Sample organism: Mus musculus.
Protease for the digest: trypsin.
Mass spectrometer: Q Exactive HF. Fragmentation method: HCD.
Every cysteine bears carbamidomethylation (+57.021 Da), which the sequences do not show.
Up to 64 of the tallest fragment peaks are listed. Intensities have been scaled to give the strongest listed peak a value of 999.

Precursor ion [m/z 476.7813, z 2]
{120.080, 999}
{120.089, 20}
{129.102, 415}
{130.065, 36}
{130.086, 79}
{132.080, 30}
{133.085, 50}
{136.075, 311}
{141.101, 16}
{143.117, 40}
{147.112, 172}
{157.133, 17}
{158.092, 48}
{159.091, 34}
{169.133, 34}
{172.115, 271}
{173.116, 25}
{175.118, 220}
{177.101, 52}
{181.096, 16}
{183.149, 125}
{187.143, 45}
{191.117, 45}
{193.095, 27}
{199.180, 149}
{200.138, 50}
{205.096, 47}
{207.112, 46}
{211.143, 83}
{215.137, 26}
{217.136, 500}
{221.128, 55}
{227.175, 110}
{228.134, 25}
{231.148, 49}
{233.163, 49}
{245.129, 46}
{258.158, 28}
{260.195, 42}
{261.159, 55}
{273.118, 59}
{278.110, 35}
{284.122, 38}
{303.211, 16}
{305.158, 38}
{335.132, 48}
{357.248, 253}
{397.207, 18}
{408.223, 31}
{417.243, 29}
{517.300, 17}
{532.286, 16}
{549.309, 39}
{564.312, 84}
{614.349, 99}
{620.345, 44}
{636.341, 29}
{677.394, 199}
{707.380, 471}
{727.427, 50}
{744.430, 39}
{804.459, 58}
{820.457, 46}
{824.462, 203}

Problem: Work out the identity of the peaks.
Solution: 175.12 (y1 +R), 417.24 (y3 +LE), 564.31 (y4 +F), 677.39 (y5 +L), 824.46 (y6 +F), 158.09 (y1-NH3), 258.16 (b2-H2O), 408.22 (internal FLF), 120.08 (Imm-F)

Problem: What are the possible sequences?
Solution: {"KFLFLER": "very strong, 98%"}

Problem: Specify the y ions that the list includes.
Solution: y1, y3, y4, y5 and y6.